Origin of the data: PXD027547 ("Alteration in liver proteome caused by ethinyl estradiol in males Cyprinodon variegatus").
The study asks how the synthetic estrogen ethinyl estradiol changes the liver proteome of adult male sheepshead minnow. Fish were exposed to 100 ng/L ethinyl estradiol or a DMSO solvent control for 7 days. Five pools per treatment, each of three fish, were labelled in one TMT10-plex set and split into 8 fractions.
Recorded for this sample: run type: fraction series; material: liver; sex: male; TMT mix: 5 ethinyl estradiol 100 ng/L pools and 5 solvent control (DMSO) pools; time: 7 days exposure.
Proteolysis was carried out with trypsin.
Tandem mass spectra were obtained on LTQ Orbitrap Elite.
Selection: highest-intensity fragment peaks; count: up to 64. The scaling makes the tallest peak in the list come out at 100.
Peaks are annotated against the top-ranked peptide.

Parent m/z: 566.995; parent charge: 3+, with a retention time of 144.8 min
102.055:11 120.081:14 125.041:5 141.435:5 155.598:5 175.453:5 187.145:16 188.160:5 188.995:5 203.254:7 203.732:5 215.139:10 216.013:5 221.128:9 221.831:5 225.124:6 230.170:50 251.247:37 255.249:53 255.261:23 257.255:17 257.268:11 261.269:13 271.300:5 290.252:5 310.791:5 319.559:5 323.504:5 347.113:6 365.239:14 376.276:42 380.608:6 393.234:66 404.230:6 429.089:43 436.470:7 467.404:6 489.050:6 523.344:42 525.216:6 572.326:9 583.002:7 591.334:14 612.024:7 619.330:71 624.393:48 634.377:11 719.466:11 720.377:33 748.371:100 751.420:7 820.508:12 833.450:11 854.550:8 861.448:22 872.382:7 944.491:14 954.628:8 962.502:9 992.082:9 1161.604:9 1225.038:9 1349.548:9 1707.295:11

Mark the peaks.
102.06 (imm E) | 120.08 (imm F) | 187.15 (internal LT-CO) | 215.14 (internal LT) | 230.17 (cleaved tag) | 365.24 (a1) | 376.28 (y1) | 393.23 (b1) | 523.34 (y2) | 591.33 (a3) | 619.33 (b3) | 624.39 (y3) | 719.47 (y4-H2O) | 720.38 (a4) | 748.37 (b4) | 820.51 (y5-H2O) | 861.45 (b5) | 944.49 (b6-H2O) | 962.50 (b6)

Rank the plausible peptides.
(tmt)-YPEELTLTFK(tmt) (near certain, 99%)

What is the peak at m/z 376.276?
Assignment for m/z 376.276: y1, i.e. the last residue (K), charge 1+.

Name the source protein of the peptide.
Eukaryotic translation elongation factor 1 gamma (A0A3Q2GQB4), residues 306 to 315.